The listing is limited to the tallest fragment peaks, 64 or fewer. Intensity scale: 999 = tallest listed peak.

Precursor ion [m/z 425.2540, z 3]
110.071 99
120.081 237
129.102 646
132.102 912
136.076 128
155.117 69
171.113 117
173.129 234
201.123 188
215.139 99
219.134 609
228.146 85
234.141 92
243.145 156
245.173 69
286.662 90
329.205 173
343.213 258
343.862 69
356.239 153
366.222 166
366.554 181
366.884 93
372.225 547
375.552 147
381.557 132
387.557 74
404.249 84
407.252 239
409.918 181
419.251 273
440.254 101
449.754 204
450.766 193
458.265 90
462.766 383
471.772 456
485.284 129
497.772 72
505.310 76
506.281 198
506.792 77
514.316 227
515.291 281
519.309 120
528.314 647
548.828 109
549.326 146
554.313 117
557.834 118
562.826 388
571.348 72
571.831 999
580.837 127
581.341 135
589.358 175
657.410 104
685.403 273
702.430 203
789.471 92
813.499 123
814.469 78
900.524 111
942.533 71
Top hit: RAKESLKELSL, probability 99%
Chemical formula: C55H100N16O18 | Precursor error: +0.0 ppm | Intensity explained: 55% | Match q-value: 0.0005 | Protein: Ribonuclease inhibitor (RNH1, P13489) | Protein positions: 281-291 | Observed mass: 1272.740 Da | Order not shown by the fragments: R1-A2
Ion assignments:
110.071 99 ?
120.081 237 ?
129.102 646 ?
132.102 912 y1
136.076 128 ?
155.117 69 ?
171.113 117 ?
173.129 234 ?
201.123 188 y2-H2O
215.139 99 ?
219.134 609 y2
228.146 85 b2
234.141 92 b4-H2O++
243.145 156 b4++
245.173 69 ?
286.662 90 b5++
329.205 173 ?
343.213 258 y6-NH3++
343.862 69 ?
356.239 153 b3
366.222 166 ?
366.554 181 ?
366.884 93 ?
372.225 547 ?
375.552 147 ?
381.557 132 ?
387.557 74 ?
404.249 84 ?
407.252 239 b7++
409.918 181 ?
419.251 273 parent-H2O+++
440.254 101 ?
449.754 204 ?
450.766 193 ?
458.265 90 internal-KESL
462.766 383 b8-H2O++
471.772 456 b8++
485.284 129 b4
497.772 72 ?
505.310 76 ?
506.281 198 ?
506.792 77 ?
514.316 227 ?
515.291 281 y9-NH3++
519.309 120 b9-H2O++
528.314 647 b9++
548.828 109 ?
549.326 146 ?
554.313 117 ?
557.834 118 ?
562.826 388 b10-H2O++
571.348 72 y5-H2O
571.831 999 b10++
580.837 127 ?
581.341 135 ?
589.358 175 y5
657.410 104 ?
685.403 273 b6
702.430 203 ?
789.471 92 y7
813.499 123 b7
814.469 78 ?
900.524 111 ?
942.533 71 b8

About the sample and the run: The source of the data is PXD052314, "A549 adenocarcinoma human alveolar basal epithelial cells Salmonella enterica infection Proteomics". Species in the dataset: Escherichia coli and Homo sapiens. The study asks whether proteasome-derived peptides act as antimicrobial defense peptides and how proteasome composition changes during bacterial infection. A549 lung epithelial cells were infected with Salmonella enterica for 1 or 4 hours in triplicate and analysed by whole-cell shotgun proteomics, peptidomics of proteasome-derived peptides (MAPP) and proteasome pull-down proteomics. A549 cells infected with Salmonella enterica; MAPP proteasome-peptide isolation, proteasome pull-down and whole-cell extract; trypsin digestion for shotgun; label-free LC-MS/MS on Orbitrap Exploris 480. Measurement was carried out with no protease digestion. The spectra come from Orbitrap Exploris 480, and fragmentation was by HCD.